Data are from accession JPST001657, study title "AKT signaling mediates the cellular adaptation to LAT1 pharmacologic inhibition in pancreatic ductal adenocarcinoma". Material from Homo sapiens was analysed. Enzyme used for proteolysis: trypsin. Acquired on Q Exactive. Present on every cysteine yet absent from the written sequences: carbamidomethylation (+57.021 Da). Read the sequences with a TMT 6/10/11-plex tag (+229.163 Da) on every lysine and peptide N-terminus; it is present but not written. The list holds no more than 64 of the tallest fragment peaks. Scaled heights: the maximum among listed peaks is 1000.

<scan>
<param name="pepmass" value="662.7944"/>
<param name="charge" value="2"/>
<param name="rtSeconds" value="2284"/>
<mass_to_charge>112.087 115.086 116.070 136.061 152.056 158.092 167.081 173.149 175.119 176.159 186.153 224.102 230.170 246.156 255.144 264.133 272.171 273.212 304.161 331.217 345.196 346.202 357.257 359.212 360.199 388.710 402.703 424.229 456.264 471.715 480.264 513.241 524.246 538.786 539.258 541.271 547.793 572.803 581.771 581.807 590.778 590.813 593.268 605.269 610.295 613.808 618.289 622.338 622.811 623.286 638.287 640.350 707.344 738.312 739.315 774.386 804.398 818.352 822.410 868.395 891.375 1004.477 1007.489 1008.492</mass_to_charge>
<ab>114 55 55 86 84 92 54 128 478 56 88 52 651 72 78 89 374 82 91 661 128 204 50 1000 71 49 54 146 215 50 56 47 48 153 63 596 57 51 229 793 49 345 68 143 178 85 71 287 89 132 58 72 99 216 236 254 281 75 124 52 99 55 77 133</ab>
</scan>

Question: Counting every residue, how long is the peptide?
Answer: Length: 9 residues.

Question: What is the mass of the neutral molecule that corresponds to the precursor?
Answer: Neutral mass: 1323.574 Da; formula: (m/z − 1.00728) × 2.

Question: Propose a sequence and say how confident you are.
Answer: EPPS[+79.9663]PGM[+15.9949]ER 0.99

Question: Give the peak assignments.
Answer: 112.087 [immonium R-NH3], 158.092 [y1-NH3], 175.119 [y1], 230.170 [intact tag], 304.161 [y2], 331.217 [a1], 359.212 [b1], 456.264 [b2], 541.271 [y5-CH4SO], 605.269 [y5], 613.808 [parent-H3PO4++], 622.338 [b4-H3PO4], 868.395 [y8-H3PO4]

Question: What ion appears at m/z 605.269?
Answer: Peak at m/z 605.269, assigned y5: the last 5 residues (PGMER), charge 1+.